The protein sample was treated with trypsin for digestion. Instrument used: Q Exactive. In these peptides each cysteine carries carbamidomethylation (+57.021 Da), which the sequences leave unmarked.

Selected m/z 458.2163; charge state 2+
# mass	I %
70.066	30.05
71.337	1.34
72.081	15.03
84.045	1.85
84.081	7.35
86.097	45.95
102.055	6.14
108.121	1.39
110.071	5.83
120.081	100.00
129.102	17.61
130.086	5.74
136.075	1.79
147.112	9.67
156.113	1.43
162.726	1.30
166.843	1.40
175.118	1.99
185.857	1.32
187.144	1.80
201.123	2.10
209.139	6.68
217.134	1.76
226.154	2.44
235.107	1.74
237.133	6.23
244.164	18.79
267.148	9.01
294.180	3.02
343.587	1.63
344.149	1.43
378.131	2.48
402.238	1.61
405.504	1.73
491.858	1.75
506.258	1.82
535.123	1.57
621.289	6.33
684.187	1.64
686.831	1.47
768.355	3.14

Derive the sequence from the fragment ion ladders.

The precursor at m/z 458.2163 with charge 2+ has a neutral mass of 914.418 Da.

y fragments, read from the C-terminus, starting with one water and one proton (19.018):
y1 147.112: +128.094 = K
y2 244.164: +97.052 = P
y4 506.258: +262.094 = tentatively D + F, or M + M, order unknown
y5 621.289: +115.031 = D
y6 768.355: +147.066 = F
Step from the last y ion to MH+: 147.07 = F

What the steps support is FFD(262.094 Da)PK; they leave the rest open.

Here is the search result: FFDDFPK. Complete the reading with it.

262.094 Da is DF, whose residues add up to 262.095.
Total: 914.417 Da calculated, 914.418 Da from the precursor.

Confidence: firm, 98%
Marked peaks: 70.07 Imm-P | 84.08 Imm-K-NH3 | 120.08 Imm-F | 129.10 y1-H2O | 130.09 y1-NH3 | 147.11 y1 | 226.15 y2-H2O | 244.16 y2 | 267.15 a2 | 506.26 y4 | 621.29 y5 | 768.36 y6